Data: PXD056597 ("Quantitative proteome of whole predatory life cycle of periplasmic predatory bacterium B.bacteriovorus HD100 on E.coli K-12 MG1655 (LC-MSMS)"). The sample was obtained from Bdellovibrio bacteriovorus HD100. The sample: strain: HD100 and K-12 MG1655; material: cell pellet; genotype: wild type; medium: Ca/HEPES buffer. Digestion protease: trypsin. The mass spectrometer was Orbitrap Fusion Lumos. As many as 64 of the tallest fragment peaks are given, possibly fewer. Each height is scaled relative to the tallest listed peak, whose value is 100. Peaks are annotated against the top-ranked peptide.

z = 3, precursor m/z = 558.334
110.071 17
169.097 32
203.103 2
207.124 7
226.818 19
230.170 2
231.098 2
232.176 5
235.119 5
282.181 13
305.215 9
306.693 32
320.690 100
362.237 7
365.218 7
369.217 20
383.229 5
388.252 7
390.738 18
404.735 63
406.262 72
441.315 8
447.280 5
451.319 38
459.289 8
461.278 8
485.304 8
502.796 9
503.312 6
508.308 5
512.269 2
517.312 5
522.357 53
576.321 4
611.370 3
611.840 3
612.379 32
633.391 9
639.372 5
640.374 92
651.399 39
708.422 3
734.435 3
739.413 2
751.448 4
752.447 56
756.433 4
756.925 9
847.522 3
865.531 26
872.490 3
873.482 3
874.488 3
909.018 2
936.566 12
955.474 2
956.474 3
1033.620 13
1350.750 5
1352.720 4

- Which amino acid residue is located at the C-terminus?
  Lysine [K].

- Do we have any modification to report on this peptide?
  Yes, the following: a TMTpro tag on the N-terminus and a TMTpro tag on K10.

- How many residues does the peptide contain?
  Its length is 10 residues.

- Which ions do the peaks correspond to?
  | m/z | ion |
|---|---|
| 451.319 | y1 |
| 522.357 | y2 |
| 651.399 | y3 |
| 752.447 | y4 |
| 865.531 | y5 |
| 936.566 | y6 |
| 1033.620 | y7 |
| 517.312 | y7(2+) |
| 406.262 | b1 |
| 503.312 | b2 |
| 640.374 | b3 |
| 320.690 | b3(2+) |
| 369.217 | b4(2+) |
| 404.735 | b5(2+) |
| 461.278 | b6(2+) |
| 576.321 | b8(2+) |
| 611.840 | b9(2+) |
| 633.391 | y3-H2O |
| 734.435 | y4-H2O |
| 847.522 | y5-H2O |
| 508.308 | y7-H2O(2+) |
| 485.304 | b2-H2O |
| 502.796 | b7-H2O(2+) |
| 612.379 | a3 |
| 169.097 | PA internal |
| 203.103 | TE-CO internal |
| 207.124 | PH-CO internal |
| 231.098 | TE internal |
| 235.119 | PH internal |
| 282.181 | PAL internal |
| 383.229 | PALT internal |
| 512.269 | PALTE internal |
| 110.071 | H immonium |
| 305.215 | whole tag |

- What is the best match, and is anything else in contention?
  [TMTpro]-TPHPALTEAK[TMTpro]
Estimated probability: 0.99
Not ruled out: none

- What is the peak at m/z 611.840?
  Ion b9(2+) is the peak at m/z 611.840: the first 9 residues (TPHPALTEA), charge 2+.

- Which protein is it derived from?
  Beta-galactosidase (lacZ, P00722, Escherichia coli), residues 613 to 622.

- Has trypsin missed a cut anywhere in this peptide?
  No missed sites.

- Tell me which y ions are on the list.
  y1, y2, y3, y4, y5, y6 and y7.